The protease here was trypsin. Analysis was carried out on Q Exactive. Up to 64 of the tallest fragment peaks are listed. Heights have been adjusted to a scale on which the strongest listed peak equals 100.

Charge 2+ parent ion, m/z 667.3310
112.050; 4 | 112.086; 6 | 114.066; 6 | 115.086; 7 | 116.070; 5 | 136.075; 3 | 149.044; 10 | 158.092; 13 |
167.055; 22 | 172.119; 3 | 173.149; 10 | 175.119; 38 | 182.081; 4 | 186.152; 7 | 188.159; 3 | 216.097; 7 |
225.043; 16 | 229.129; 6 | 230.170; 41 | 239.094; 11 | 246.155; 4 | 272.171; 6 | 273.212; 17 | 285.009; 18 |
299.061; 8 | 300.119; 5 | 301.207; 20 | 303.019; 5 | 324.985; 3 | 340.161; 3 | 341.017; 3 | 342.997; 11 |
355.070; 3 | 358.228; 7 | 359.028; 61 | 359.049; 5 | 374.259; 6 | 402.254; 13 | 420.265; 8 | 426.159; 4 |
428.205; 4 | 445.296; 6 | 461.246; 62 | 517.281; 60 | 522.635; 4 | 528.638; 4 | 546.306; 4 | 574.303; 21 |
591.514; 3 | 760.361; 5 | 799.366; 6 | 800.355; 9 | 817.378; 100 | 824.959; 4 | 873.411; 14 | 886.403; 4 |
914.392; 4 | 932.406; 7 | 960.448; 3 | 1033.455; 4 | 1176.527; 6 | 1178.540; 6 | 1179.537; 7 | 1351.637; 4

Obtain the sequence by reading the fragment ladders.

The precursor's neutral mass is 1332.647 Da, given m/z 667.3310 and charge 2+.

The y-ion series, read from the C-terminus, with a start of 19.018 (water plus a proton):
y1 175.119: +156.101 = R
y2 246.155: +71.036 = A
y4 461.246: +215.091 = maybe N + T, or Q + S; order not shown
y(n) 760.361: +299.115 = an unassigned stretch
y(n) 817.378: +57.017 = G
y(n) 932.406: +115.028 = possibly D
y(n) 1033.455: +101.049 = T
Delta (MH+ - last y): 300.20 = A with the terminal +229.16

Take a proton (1.007) as the start and read the b series from the N-terminus:
b1 301.207: +300.200 = A with the terminal +229.16
b2 402.254: +101.047 = T
b3 517.281: +115.027 = possibly D
b4 574.303: +57.022 = G
b(n) 873.411: +299.108 = an unassigned stretch
b(n) 960.448: +87.037 = S
MH+ less water exceeds the last b ion by 355.20, corresponding to an unassigned stretch

b 960.448 plus y 246.155 differs from the neutral mass plus two protons by 128.06 = Q

These steps get as far as [TMT6plex]-AT<gap 115.027>G<gap 299.108>SQAR, leaving the gaps open.

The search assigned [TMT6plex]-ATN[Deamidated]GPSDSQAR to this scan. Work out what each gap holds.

115.027 = N[Deamidated] (calculated 115.027)
299.108 = PSD (calculated 299.112)
Its calculated mass is 1332.647 Da, and the precursor gives 1332.647.

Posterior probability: 0.99
Assignments: 112.086 imm. R-17; 158.092 y1-17; 175.119 y1; 216.097 int(SQ); 229.129 y2-17; 230.170 intact tag; 246.155 y2; 273.212 a1; 300.119 int(PSD); 301.207 b1; 374.259 a2; 402.254 b2; 461.246 y4; 517.281 b3; 546.306 a4; 574.303 b4; 760.361 y7; 799.366 y8-18; 800.355 y8-17; 817.378 y8; 873.411 b7; 914.392 y9-18; 932.406 y9; 960.448 b8; 1033.455 y10